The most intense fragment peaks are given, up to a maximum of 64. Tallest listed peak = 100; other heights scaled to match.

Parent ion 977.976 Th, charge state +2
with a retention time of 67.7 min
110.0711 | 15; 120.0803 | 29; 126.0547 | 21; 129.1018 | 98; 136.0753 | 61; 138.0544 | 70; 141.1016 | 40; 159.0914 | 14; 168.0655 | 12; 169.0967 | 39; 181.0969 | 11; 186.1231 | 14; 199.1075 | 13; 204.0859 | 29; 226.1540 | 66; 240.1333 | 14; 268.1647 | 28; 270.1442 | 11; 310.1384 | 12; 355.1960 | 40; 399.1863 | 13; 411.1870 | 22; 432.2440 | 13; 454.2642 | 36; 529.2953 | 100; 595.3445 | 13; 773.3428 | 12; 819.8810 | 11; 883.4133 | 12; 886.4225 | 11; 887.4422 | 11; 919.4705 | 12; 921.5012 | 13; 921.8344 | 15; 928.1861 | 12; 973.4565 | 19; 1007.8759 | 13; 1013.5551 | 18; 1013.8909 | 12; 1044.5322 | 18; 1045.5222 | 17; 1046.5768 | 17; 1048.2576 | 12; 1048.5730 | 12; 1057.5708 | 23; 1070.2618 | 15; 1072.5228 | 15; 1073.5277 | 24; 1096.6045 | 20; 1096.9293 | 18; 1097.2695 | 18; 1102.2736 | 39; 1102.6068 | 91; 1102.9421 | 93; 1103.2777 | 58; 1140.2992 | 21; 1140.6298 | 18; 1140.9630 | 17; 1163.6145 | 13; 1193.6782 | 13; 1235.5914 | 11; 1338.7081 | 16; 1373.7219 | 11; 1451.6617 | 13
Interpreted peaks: 432.24 [y4], 529.30 [y5], 1044.53 [y9], 169.10 [b2], 270.14 [b3], 399.19 [b4], 141.10 [a2], 355.20 [int(PKE)], 454.26 [int(VPKE)], 120.08 [imm F], 136.08 [imm Y], 159.09 [imm W]
Proposed peptide: APTETFTYEWTVPKEVG - very likely, 90%
Formula: C91H131N19O29; Theoretical neutral mass: 1953.9360 Da; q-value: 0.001; Source protein: Ceruloplasmin (CP, P00450); Location: 510-526; Protein's organism: Homo sapiens; Neutral mass: 1953.937 Da

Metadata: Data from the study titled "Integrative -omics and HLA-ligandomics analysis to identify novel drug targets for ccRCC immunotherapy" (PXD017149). The sample comes from Homo sapiens. Sample details: material: tumor tissue; clinical group: clear cell renal cell carcinoma; extract: HLA class II peptides (Tü39 and L243 immunoprecipitation). Which protease was used? None; the peptides were measured undigested. Recorded with HCD fragmentation (instrument: LTQ Orbitrap).